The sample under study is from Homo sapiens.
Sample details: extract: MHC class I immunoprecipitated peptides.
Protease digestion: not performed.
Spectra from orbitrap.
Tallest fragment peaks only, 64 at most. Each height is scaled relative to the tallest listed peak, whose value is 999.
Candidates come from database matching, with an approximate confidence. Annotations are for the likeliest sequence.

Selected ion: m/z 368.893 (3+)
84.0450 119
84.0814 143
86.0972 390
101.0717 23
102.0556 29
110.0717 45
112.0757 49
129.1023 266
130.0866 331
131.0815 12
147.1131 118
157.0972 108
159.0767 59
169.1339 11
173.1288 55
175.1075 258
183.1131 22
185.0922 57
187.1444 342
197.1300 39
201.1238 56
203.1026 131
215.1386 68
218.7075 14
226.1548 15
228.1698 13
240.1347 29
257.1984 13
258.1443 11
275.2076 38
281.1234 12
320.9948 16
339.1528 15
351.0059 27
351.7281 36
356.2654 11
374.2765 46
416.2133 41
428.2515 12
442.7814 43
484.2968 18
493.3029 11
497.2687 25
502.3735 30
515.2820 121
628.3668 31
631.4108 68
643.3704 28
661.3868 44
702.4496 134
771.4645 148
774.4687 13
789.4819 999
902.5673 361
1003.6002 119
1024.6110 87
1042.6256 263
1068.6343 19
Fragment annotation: 147.1131 (y(1)+), 275.2076 (y(2)+), 374.2765 (y(3)+), 502.3735 (y(4)+), 631.4108 (y(5)+), 702.4496 (y(6)+), 351.7281 (y(6)++), 789.4819 (y(7)+), 902.5673 (y(8)+), 203.1026 (b(2)+), 129.1023 (y(1)-H2O+), 130.0866 (y(1)-NH3+), 257.1984 (y(2)-H2O+), 356.2654 (y(3)-H2O+), 771.4645 (y(7)-H2O+), 442.7814 (y(8)-H2O++), 493.3029 (y(9)-H2O++), 185.0922 (b(2)-H2O+), 175.1075 (a(2)+), 131.0815 (internal SA-CO), 159.0767 (internal SA), 173.1288 (internal IS-CO), 183.1131 (internal IS-H2O), 187.1444 (internal TI-CO), 197.1300 (internal TI-H2O), 201.1238 (internal IS), 215.1386 (internal TI), 228.1698 (internal KV), 240.1347 (internal EK-H2O), 258.1443 (internal EK), 416.2133 (internal SAEK), 428.2515 (internal AEKV), 84.0450 (immonium E-H2O), 84.0814 (immonium K-NH3), 86.0972 (immonium L/I), 102.0556 (immonium E)
Top hit: TTISAEKVKK (0.99)
PTMs: none; Bonds covered: 8 of 9; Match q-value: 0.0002; Protein: Small subunit processome component 20 homolog (UTP20, O75691); Species: Homo sapiens